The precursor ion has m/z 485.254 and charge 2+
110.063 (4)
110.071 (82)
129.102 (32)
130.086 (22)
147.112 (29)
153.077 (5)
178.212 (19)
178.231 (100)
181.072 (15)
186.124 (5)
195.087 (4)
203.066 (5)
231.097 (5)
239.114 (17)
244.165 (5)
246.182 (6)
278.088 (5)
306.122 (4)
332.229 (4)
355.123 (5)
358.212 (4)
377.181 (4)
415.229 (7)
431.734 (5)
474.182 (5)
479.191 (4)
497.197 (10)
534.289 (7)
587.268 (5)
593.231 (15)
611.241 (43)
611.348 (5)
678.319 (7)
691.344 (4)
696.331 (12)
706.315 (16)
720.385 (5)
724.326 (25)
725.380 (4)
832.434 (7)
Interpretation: HTEENLVK
Probability correct: 0.99
Modified residues: none | Formula: C41H68N12O15 | Matched intensity: 58% | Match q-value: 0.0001 | Order not shown by the fragments: none
Ion assignments: {"147.112": "y1", "246.182": "y2", "832.434": "y7", "239.114": "b2", "497.197": "b4", "611.241": "b5", "306.122": "b5++", "724.326": "b6", "129.102": "y1-H2O", "130.086": "y1-NH3", "479.191": "b4-H2O", "593.231": "b5-H2O", "706.315": "b6-H2O", "696.331": "a6", "231.097": "internal TE", "474.182": "internal TEEN", "110.071": "imm(H)"}

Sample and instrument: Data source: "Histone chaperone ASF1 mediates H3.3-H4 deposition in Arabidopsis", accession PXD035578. The sample derives from Arabidopsis thaliana. Digestion of the proteins employed trypsin. Fragmentation: HCD.